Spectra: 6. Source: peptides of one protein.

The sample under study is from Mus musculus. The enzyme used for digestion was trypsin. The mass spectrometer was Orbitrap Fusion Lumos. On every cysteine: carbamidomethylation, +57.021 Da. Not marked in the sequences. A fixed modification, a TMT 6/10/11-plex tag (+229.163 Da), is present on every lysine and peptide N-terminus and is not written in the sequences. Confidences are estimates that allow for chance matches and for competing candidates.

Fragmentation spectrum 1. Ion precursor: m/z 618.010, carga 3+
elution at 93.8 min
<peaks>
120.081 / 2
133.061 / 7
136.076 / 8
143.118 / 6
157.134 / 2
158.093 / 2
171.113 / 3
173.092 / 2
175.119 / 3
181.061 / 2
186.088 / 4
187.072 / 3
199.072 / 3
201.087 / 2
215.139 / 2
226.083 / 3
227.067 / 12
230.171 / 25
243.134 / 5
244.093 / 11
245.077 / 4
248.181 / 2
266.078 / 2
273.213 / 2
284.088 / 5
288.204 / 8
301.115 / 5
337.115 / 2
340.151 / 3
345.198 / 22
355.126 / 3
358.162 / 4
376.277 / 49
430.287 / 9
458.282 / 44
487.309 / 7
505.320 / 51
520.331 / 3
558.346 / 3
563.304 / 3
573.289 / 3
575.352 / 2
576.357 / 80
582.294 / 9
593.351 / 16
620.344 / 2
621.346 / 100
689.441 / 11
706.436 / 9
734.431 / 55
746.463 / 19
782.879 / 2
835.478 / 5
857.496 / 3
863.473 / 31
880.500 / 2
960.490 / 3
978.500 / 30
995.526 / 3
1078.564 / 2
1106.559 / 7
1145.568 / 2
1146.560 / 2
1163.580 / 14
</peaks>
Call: DLYLEDQGLAEK, very strong
Identified fragments: y1 +K (376.277) | y2 +E (505.320) | y3 +A (576.357) | y4 +L (689.441) | y5 +G (746.463) | b1 +D (345.198) | b2 +L (458.282) | b3 +Y (621.346) | b4 +L (734.431) | b5 +E (863.473) | b6 +D (978.500) | b7 +Q (1106.559) | b8 +G (1163.580) | y2-H2O (487.309) | y3-H2O (558.346) | y6-NH3 (857.496) | b6-H2O (960.490) | b8-H2O (1145.568) | b8-NH3 (1146.560) | a2 (430.287) | a3 (593.351) | a4 (706.436) | a5 (835.478) | a7 (1078.564) | internal GL-CO (143.118) | internal QG-CO (158.093) | internal GL (171.113) | internal AE-CO (173.092) | internal QG (186.088) | internal AE (201.087) | internal LE-CO (215.139) | internal ED-H2O (227.067) | internal LE (243.134) | internal DQ (244.093) | internal ED (245.077) | internal DQG (301.115) | internal LED-H2O (340.151) | internal LED (358.162) | Y immonium (136.076) | whole tag (230.171)

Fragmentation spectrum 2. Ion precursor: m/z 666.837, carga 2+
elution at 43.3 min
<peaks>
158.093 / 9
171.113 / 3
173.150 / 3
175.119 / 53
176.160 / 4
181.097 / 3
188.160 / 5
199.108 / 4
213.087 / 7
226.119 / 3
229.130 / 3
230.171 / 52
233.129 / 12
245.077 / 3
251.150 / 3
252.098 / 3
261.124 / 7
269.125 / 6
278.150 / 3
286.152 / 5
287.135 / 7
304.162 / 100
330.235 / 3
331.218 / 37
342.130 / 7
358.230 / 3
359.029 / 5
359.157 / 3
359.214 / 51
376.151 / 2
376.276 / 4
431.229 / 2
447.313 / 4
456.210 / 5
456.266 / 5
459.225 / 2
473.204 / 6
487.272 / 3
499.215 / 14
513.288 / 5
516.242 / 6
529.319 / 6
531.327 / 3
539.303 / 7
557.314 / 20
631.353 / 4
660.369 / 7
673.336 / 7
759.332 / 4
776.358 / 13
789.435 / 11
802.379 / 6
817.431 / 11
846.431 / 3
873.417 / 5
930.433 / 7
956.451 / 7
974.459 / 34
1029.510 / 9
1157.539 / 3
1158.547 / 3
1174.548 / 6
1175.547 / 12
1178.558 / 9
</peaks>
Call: EPTPYPDER, very strong
Identified fragments: y1 +R (175.119) | y2 +E (304.162) | y4 +PD (516.242) | y6 +PY (776.358) | y8 +PT (974.459) | b1 +E (359.214) | b2 +P (456.266) | b3 +T (557.314) | b5 +PY (817.431) | b7 +PD (1029.510) | b8 +E (1158.547) | y1-NH3 (158.093) | y2-H2O (286.152) | y2-NH3 (287.135) | y4-NH3 (499.215) | y6-NH3 (759.332) | y8-H2O (956.451) | b3-H2O (539.303) | a1 (331.218) | a3 (529.319) | a5 (789.435) | internal PT-CO (171.113) | internal PT-H2O (181.097) | internal PT (199.108) | internal PD (213.087) | internal PY-CO (233.129) | internal DE (245.077) | internal PY (261.124) | internal PDE (342.130) | internal YPD (376.151) | internal PTPY (459.225) | internal PYPD (473.204) | whole tag (230.171)
Likely co-fragmented peptide: QEADEATLAR (2+, m/z 666.85): b2 (487.272) | y5 (531.327) | y6 (660.369) | b4 (673.336) | b5 (802.379) | y8 (846.431) | b6 (873.417)

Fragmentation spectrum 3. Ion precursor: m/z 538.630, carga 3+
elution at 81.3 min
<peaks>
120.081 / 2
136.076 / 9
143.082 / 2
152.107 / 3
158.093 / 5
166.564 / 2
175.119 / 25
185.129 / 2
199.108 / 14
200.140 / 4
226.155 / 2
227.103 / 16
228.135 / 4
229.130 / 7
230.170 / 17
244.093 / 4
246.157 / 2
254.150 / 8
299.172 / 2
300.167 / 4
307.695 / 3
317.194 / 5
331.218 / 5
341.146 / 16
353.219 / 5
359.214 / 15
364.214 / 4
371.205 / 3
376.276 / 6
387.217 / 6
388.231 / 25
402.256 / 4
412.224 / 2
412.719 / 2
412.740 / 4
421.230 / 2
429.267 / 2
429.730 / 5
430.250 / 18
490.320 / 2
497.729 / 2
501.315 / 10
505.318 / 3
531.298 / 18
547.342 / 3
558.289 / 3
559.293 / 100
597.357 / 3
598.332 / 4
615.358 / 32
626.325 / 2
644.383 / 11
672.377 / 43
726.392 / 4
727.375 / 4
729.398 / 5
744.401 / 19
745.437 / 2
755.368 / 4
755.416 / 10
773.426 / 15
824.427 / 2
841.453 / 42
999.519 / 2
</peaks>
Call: EAELTPENIAAAR, very strong
Identified fragments: y1 +R (175.119) | y2 +A (246.157) | y3 +A (317.194) | y4 +A (388.231) | y5 +I (501.315) | y6 +N (615.358) | y7 +E (744.401) | y8 +P (841.453) | y8^2+ (421.230) | b1 +E (359.214) | b2 +A (430.250) | b3 +E (559.293) | b4 +L (672.377) | b5 +T (773.426) | b7 +PE (999.519) | y1-NH3 (158.093) | y2-NH3 (229.130) | y3-NH3 (300.167) | y4-NH3 (371.205) | y6-NH3 (598.332) | y7-H2O (726.392) | y7-NH3 (727.375) | y8-NH3 (824.427) | y8-H2O^2+ (412.224) | y8-NH3^2+ (412.719) | b5-H2O (755.416) | a1 (331.218) | a2 (402.256) | a3 (531.298) | a4 (644.383) | internal AA (143.082) | internal IA (185.129) | internal TP (199.108) | internal NI-CO (200.140) | internal PE (227.103) | internal NI (228.135) | internal EN (244.093) | internal NIA (299.172) | internal PEN (341.146) | whole tag (230.170)

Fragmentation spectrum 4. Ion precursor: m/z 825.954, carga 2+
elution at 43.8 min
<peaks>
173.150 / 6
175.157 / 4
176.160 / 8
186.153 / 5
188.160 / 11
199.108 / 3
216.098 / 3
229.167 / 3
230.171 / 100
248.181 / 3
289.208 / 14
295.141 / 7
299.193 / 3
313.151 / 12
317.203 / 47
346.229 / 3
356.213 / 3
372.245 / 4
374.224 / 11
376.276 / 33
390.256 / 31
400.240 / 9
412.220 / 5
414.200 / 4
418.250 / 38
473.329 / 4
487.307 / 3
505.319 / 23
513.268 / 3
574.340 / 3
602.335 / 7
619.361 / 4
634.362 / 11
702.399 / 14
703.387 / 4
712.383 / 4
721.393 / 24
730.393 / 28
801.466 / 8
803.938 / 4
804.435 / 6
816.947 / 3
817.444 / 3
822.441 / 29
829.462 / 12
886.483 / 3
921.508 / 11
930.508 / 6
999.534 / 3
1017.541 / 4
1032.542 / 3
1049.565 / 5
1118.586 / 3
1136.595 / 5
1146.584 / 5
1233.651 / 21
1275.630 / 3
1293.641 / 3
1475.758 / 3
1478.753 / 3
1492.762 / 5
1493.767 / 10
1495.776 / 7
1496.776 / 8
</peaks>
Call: STPSQVTSEEK, very strong
Identified fragments: y1 +K (376.276) | y2 +E (505.319) | y3 +E (634.362) | y4 +S (721.393) | y5 +T (822.441) | y6 +V (921.508) | y7 +Q (1049.565) | y8 +S (1136.595) | y9 +P (1233.651) | b1 +S (317.203) | b2 +T (418.250) | b4 +PS (602.335) | b5 +Q (730.393) | b6 +V (829.462) | b7 +T (930.508) | b8 +S (1017.541) | b9 +E (1146.584) | b10 +E (1275.630) | y4-H2O (703.387) | y5-H2O (804.435) | y7-NH3 (1032.542) | y8-H2O (1118.586) | b2-H2O (400.240) | b5-H2O (712.383) | b8-H2O (999.534) | a1 (289.208) | a2 (390.256) | a3 (487.307) | a4 (574.340) | a5 (702.399) | a6 (801.466) | precursor-H2O^2+ (816.947) | precursor-NH3^2+ (817.444) | internal TP (199.108) | internal SQ (216.098) | internal PSQ-H2O (295.141) | internal PSQ (313.151) | internal PSQV (412.220) | internal TPSQ (414.200) | internal PSQVT (513.268) | whole tag (230.171)

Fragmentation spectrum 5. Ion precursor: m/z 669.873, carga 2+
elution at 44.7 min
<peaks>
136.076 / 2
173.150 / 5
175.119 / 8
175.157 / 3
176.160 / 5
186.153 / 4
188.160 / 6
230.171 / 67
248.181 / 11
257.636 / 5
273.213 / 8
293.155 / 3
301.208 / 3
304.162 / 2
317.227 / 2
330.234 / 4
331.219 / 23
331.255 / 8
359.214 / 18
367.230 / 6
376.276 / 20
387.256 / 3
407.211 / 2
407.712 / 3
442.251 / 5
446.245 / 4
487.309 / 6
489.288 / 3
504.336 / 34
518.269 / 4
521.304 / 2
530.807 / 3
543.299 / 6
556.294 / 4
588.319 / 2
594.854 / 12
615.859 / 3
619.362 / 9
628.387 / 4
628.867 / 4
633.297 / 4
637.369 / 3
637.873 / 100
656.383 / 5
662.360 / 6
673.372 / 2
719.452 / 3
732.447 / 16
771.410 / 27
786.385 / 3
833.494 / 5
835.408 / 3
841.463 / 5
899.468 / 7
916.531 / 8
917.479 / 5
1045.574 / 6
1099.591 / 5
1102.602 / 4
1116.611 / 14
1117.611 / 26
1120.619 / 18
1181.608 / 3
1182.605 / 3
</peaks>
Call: EM[Oxidation]TLDQK, very strong
Identified fragments: y1 +K (376.276) | y2 +Q (504.336) | y3 +D (619.362) | y4 +L (732.447) | y5 +T (833.494) | b1 +E (359.214) | b5 (835.408) | y2-NH3 (487.309) | y6-CH4SO (916.531) | b2-CH4SO (442.251) | b3-CH4SO (543.299) | b4-CH4SO (656.383) | b5-CH4SO (771.410) | b6-CH4SO (899.468) | a1 (331.219) | precursor-CH4SO^2+ (637.873) | whole tag (230.171)

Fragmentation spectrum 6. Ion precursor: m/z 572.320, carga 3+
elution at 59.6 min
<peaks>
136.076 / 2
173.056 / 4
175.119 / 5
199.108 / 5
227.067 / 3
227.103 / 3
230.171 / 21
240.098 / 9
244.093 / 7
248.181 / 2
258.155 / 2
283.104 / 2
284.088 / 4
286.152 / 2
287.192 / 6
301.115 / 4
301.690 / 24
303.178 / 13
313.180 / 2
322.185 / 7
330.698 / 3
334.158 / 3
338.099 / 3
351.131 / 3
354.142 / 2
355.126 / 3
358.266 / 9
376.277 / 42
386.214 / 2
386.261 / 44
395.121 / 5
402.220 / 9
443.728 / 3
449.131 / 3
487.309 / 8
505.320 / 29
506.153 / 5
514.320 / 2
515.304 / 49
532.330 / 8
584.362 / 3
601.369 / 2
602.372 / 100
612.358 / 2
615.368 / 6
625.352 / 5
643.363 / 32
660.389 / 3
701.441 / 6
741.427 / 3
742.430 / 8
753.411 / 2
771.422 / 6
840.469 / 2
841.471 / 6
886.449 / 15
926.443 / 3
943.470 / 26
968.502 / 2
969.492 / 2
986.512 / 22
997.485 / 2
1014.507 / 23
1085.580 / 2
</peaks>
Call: GVEQQDGAVPEK, very strong
Identified fragments: y1 +K (376.277) | y2 +E (505.320) | y3 +P (602.372) | y3^2+ (301.690) | y4 +V (701.441) | b1 +G (287.192) | b2 +V (386.261) | b3 +E (515.304) | b4 +Q (643.363) | b5 +Q (771.422) | b6 +D (886.449) | b7 +G (943.470) | b8 +A (1014.507) | y3-H2O (584.362) | b4-H2O (625.352) | b5-H2O (753.411) | b7-NH3 (926.443) | b8-NH3 (997.485) | a2 (358.266) | a3 (487.309) | a4 (615.368) | a8 (986.512) | internal DG (173.056) | internal PE-CO (199.108) | internal PE (227.103) | internal QD (244.093) | internal QDG (301.115) | whole tag (230.171)

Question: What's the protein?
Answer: Microtubule-associated protein 1A (Map1a, Q9QYR6).